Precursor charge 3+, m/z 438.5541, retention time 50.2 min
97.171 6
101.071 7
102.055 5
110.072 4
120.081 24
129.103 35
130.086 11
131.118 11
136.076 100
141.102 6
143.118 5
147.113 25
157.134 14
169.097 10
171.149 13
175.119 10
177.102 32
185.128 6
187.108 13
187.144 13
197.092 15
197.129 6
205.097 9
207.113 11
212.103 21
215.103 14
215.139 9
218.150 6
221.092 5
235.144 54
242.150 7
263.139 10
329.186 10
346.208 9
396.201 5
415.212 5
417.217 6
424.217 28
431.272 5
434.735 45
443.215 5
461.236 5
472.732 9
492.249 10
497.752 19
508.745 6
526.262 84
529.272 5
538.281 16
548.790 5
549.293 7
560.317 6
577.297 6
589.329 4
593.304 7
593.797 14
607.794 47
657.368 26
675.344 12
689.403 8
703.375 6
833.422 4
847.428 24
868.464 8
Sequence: VYGFGSNKDQAK
Conf.: secure, 99%
Modified residues: none; Precursor mass error: -0.5 ppm; Order not shown by the fragments: G5-S6
Ion assignments:
147.113	y1
218.150	y2
346.208	y3
461.236	y4
589.329	y5
703.375	y6
847.428	y8
424.217	y8^2+
497.752	y9^2+
526.262	y10^2+
607.794	y11^2+
263.139	b2
129.103	y1-18
130.086	y1-17
329.186	y3-17
415.212	y8-18^2+
235.144	a2
177.102	int(GF-28)
205.097	int(GF)
221.092	int(YG)
101.071	imm(Q)
120.081	imm(F)
136.076	imm(Y)

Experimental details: Species sampled: Drosophila melanogaster. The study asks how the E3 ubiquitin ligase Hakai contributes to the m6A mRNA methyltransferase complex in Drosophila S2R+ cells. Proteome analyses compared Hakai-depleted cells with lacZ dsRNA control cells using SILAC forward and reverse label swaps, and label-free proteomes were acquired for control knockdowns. Experimental condition: strain: S2R+; material: cells; genotype: control knockdown (lacZ dsRNA). The protein sample was treated with trypsin for digestion. Instrument and fragmentation method: Q Exactive Plus, HCD.